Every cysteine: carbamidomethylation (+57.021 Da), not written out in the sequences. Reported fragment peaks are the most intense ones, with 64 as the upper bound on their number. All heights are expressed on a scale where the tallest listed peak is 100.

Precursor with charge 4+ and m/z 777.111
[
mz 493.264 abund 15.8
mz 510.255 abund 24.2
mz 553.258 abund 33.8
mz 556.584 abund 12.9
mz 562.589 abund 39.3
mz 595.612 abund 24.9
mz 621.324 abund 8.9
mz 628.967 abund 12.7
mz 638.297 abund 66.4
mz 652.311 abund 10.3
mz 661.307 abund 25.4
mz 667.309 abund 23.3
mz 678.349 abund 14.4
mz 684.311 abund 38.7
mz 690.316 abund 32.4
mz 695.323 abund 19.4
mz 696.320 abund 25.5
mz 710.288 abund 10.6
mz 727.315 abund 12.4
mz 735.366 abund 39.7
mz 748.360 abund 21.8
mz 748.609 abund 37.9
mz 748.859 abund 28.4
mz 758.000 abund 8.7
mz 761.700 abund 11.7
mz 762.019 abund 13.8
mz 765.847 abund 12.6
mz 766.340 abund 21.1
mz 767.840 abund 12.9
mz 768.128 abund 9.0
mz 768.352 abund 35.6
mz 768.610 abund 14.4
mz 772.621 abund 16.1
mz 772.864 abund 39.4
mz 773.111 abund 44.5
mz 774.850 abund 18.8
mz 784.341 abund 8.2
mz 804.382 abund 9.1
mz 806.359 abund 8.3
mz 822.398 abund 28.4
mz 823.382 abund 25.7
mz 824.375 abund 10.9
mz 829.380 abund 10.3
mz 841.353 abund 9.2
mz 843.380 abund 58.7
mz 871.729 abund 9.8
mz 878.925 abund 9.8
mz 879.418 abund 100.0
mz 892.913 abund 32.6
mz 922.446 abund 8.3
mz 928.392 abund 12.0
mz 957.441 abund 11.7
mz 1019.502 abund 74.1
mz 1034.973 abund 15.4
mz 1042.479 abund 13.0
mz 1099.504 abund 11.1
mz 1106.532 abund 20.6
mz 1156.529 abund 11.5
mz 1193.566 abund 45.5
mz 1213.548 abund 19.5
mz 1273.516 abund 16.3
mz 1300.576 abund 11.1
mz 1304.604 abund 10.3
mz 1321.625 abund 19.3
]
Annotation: 493.264 = y5; 695.323 = y7; 823.382 = y8; 922.446 = y9; 1019.502 = y10; 510.255 = y10^2; 1106.532 = y11; 1193.566 = y12; 1321.625 = y13; 748.360 = y29^4; 774.850 = b15^2; 843.380 = b16^2; 562.589 = b16^3; 892.913 = b17^2; 595.612 = b17^3; 638.297 = b18^3; 667.309 = b19^3; 696.320 = b20^3; 761.700 = b22^3; 804.382 = b23^3; 871.729 = b25^3; 806.359 = y8-NH3; 1304.604 = y13-NH3; 652.311 = y13-H2O^2; 957.441 = y19-H2O^2; 765.847 = b15-H2O^2; 766.340 = b15-NH3^2; 1034.973 = b20-H2O^2; 772.864 = parent-NH3^4; 748.609 = y29^4 13C; 748.859 = y29^4 13C2; 773.111 = parent-NH3^4 13C
Putative peptide: DGSRHPGSSHRDTASHVQSSPVQSDSSTAK (confidence 90%)
Modified residues: none
Elemental formula: C123H197N45O50
Calculated mass: 3104.4256 Da
Bonds covered: 11 of 29
Source protein: Filaggrin (FLG, P20930)
Location: 3897-3926
Protein's organism: Homo sapiens
Precursor neutral mass: 3104.415 Da
Residues whose order the peaks leave open: G2-S15, S24-D25, S26-K30

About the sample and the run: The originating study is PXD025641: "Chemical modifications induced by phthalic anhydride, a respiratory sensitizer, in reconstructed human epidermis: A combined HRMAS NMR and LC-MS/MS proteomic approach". The origin of the sample is Homo sapiens. Protease used: trypsin. Measurements were performed with Q Exactive HF as the instrument.